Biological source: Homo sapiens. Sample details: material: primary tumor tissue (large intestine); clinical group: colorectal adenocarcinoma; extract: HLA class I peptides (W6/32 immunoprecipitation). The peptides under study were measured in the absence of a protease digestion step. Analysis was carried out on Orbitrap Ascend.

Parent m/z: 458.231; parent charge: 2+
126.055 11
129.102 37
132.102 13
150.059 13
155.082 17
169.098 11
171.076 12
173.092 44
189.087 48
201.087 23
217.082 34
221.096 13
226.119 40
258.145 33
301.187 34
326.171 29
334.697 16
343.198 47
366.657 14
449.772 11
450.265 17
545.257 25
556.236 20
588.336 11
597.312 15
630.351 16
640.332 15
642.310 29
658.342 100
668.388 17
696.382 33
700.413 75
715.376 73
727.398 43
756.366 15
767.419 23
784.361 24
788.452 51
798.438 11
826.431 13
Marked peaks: 132.102 is y1, 173.092 is a2, 201.087 is b2, 640.332 is y6-H2O, 658.342 is y6, 715.376 is y7, 756.366 is a8, 784.361 is b8
Interpretation: AEGPRDSAL (prob. 80%)
Precursor neutral mass: 914.447 Da